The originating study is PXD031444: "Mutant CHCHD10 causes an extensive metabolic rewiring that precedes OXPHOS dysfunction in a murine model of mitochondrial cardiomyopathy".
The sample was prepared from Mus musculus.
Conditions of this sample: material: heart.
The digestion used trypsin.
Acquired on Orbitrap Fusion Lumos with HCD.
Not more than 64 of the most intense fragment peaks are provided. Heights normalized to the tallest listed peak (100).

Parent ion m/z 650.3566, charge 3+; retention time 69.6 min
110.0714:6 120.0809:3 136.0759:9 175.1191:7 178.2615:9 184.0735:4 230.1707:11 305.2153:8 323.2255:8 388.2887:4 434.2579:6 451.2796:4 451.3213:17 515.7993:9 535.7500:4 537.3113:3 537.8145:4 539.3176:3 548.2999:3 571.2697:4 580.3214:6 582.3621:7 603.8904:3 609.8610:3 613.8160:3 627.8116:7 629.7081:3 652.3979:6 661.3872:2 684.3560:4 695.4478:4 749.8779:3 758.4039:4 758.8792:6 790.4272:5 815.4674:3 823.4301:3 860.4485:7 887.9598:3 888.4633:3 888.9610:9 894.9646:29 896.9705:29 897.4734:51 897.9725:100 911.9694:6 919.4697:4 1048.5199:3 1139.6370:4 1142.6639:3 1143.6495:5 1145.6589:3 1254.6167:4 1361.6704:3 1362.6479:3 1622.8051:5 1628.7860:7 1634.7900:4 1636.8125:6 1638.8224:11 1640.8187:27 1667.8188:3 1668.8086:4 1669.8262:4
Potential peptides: no peptide assigned
Observed mass: 1948.048 Da